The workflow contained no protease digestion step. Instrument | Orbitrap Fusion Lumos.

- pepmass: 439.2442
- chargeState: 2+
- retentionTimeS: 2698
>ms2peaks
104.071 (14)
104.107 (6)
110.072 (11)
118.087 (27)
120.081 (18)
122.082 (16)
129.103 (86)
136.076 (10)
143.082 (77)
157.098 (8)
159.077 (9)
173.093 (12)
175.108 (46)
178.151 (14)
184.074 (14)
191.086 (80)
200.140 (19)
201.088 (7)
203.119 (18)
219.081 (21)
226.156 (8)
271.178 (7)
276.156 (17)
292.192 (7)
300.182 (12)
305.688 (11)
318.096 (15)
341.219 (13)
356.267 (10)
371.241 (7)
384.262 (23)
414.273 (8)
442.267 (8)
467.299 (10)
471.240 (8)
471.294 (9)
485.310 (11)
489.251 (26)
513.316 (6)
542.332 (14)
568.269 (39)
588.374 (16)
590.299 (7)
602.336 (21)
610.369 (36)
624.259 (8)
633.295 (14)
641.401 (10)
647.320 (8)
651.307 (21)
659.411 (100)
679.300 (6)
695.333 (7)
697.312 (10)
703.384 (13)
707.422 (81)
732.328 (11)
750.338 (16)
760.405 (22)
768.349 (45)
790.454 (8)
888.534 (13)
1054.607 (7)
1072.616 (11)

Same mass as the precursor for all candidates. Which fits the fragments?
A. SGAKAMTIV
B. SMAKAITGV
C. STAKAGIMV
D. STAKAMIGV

Answer: B
Totals of matched b and y ions: 4 for A, 11 for B, 3 for C and 6 for D.

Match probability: 99%
Explained peaks:
* 118.09 = y1+
* 157.10 = y2-H2O+
* 175.11 = y2+
* 191.09 = a2+
* 219.08 = b2+
* 271.18 = AKA internal
* 276.16 = y3+
* 384.26 = AKAI internal
* 414.27 = KAIT internal
* 442.27 = y5-H2O+
* 471.24 = b5-H2O+
* 489.25 = b5+
* 588.37 = y6+
* 602.34 = b6+
* 641.40 = y7-H2O+
* 659.41 = y7+
* 703.38 = b7+
* 760.41 = b8+
* 790.45 = y8+